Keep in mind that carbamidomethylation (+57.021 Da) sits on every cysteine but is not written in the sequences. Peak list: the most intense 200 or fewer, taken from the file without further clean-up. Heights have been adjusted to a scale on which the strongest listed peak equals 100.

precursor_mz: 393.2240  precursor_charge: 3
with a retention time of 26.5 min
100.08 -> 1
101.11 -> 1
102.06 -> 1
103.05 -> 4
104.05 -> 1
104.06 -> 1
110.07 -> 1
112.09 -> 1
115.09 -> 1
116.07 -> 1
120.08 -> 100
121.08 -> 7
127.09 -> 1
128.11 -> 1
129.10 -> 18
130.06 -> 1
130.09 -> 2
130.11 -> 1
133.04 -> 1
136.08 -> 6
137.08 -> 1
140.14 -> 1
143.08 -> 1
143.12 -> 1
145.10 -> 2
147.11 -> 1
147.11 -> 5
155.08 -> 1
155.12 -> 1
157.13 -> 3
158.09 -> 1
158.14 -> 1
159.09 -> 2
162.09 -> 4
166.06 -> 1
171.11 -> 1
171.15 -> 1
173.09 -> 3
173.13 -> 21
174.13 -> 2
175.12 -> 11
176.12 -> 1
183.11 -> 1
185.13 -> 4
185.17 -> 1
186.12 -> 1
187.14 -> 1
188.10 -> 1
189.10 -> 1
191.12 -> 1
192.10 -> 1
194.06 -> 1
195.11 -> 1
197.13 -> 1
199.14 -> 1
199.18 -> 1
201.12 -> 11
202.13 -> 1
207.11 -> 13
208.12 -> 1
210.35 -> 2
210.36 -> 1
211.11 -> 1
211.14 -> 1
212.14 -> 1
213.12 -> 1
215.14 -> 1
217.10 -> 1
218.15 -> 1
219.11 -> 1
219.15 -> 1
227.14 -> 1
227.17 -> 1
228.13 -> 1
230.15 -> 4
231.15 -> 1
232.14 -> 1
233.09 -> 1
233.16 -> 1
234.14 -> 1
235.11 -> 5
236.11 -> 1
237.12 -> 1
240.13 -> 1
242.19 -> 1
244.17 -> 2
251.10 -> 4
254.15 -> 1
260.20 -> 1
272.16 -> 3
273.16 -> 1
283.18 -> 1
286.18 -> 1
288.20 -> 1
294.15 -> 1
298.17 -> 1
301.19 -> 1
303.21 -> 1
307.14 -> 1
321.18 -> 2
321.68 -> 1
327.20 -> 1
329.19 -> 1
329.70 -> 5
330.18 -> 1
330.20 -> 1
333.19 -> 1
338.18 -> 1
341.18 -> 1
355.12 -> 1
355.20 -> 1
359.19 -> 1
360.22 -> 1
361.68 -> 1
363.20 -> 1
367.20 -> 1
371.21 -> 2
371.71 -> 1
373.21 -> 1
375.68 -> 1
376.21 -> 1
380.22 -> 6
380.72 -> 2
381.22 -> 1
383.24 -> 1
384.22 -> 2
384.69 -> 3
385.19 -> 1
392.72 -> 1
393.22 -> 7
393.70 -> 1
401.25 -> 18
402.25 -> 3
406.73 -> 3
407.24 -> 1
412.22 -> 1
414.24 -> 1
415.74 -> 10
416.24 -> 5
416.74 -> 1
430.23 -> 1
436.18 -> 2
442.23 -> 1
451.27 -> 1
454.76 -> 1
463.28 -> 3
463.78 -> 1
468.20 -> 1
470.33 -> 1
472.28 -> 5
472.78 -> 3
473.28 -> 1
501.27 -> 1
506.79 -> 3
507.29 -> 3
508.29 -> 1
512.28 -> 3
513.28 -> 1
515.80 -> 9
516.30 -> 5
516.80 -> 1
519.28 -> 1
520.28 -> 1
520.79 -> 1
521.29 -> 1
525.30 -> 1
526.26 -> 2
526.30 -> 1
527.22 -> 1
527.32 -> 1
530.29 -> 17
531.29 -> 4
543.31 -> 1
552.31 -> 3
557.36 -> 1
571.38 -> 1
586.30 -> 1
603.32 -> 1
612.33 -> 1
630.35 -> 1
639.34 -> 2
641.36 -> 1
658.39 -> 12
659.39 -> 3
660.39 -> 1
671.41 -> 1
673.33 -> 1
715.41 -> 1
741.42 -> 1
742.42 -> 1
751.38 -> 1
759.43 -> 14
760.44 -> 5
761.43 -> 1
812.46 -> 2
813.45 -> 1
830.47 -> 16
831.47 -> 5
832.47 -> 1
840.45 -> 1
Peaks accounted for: y1 +R = 175.12, y2 +I = 288.20, y3 +P(+15.99) = 401.25, y4 +E = 530.29, y5 +K = 658.39, y5++ = 329.70, y6 +T = 759.43, y6++ = 380.22, y7 +A = 830.47, y7++ = 415.74, y8++ +L = 472.28, y9++ +S = 515.80, b2 +FS = 235.11, y1-NH3 = 158.09, y3-H2O = 383.24, y3-NH3 = 384.22, y4-H2O = 512.28, y5-NH3 = 641.36, y5-NH3++ = 321.18, y6-H2O = 741.42, y6-H2O++ = 371.21, y7-H2O = 812.46, y7-H2O++ = 406.73, y8-H2O++ = 463.28, y9-H2O++ = 506.79, b2-H2O = 217.10, b3-H2O = 330.18, a2 = 207.11, p+++ = 393.22, AT-CO internal = 145.10, AT-H2O internal = 155.08, LA-CO internal = 157.13, AT internal = 173.09, SL-CO internal = 173.13, SL-H2O internal = 183.11, LA internal = 185.13, P(+15.99)I-CO internal = 199.14, SL internal = 201.12, TK-H2O internal = 212.14, P(+15.99)I internal = 227.14, TK internal = 230.15, SLA-H2O internal = 254.15, SLA internal = 272.16, ATK-H2O internal = 283.18, LAT internal = 286.18, ATK internal = 301.19, TKE-H2O internal = 341.18, TKE internal = 359.19, SLAT internal = 373.21, ATKE internal = 430.23, imm(K) = 101.11, imm(E) = 102.06, imm(R-NH3) = 112.09, imm(F) = 120.08, imm(F) iso1 = 121.08, LA-CO internal iso1 = 158.14, SL-CO internal iso1 = 174.13, y1 iso1 = 176.12, SL internal iso1 = 202.13, a2 iso1 = 208.12, TK internal iso1 = 231.15, b2 iso1 = 236.11, SLA internal iso1 = 273.16, y5-NH3++ iso1 = 321.68, y5++ iso1 = 330.20, y6-H2O++ iso1 = 371.71, y6++ iso1 = 380.72, y6++ iso2 = 381.22, y3 iso1 = 402.25, y7-H2O++ iso1 = 407.24, y7++ iso1 = 416.24, y7++ iso2 = 416.74, y8-H2O++ iso1 = 463.78, y8++ iso1 = 472.78, y8++ iso2 = 473.28, y9-H2O++ iso1 = 507.29, y4-H2O iso1 = 513.28, y9++ iso1 = 516.30, y9++ iso2 = 516.80, y4 iso1 = 531.29, y5 iso1 = 659.39, y5 iso2 = 660.39, y6 iso1 = 760.44, y6 iso2 = 761.43, y7 iso1 = 831.47, y7 iso2 = 832.47
Suggested sequence: FSLATKEP(+15.99)IR
Match confidence: 90%
PTMs: oxidation on P8 | Molecular formula: C53H88N14O16 | Calculated monoisotopic mass: 1176.6503 Da | Intensity explained: 77% | Cleavages seen: 9 of 9 | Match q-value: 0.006 | Protein: Uncharacterized protein LOC116289639 (LOC116289639, A0A6P8HA47) | Location: 3323-3332 | Order not fixed by the main ion series: none

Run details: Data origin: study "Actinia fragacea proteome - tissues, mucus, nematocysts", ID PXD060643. The sample was sourced from Actinia fragacea. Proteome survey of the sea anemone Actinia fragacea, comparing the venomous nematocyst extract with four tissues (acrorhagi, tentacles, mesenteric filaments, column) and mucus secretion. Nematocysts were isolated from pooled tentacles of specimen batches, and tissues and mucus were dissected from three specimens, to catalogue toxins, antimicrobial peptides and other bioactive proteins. Digest: trypsin. Instrument for these spectra: Q Exactive HF.